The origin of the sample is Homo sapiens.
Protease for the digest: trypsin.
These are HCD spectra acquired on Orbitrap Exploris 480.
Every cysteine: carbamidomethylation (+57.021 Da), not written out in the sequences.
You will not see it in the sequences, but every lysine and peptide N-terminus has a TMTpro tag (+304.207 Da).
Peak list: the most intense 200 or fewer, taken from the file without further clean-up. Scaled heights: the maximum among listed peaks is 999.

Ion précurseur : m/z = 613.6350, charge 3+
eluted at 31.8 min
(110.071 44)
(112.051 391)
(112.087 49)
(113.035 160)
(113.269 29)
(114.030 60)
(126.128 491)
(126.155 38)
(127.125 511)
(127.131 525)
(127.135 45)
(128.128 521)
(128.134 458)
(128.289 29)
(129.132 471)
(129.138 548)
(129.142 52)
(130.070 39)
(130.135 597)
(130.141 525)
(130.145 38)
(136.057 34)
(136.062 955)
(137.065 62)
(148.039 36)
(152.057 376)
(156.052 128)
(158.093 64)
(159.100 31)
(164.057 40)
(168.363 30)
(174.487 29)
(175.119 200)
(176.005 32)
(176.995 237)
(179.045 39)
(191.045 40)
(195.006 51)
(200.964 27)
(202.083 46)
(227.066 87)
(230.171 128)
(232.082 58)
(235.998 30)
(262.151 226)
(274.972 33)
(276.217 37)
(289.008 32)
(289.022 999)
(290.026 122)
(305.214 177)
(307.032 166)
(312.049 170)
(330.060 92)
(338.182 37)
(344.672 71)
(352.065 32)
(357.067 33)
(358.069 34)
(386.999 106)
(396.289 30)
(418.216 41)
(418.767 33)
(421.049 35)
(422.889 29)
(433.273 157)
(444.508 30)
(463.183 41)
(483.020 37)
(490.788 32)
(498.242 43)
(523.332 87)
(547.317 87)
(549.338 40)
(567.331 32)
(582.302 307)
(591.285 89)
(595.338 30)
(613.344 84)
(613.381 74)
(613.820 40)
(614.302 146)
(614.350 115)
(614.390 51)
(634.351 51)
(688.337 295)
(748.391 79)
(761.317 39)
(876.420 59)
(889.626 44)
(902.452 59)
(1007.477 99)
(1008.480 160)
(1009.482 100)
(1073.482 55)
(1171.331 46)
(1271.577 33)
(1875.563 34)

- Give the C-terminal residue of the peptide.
  R, arginine.

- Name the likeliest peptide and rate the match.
  QNSNSQSTPGSSGQR
Estimated probability: 99%

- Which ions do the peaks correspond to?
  {"112.087": "imm(R-NH3)", "126.128": "reporter", "127.125": "reporter", "127.131": "reporter", "127.135": "reporter", "128.128": "reporter", "128.134": "reporter", "129.132": "reporter", "129.138": "reporter", "129.142": "reporter", "130.135": "reporter", "130.141": "reporter", "130.145": "reporter", "158.093": "y1-NH3", "175.119": "y1", "305.214": "intact tag", "344.672": "y7 2+", "433.273": "b1", "547.317": "b2", "591.285": "y6", "634.351": "b3", "688.337": "y7", "748.391": "b4", "876.420": "y9"}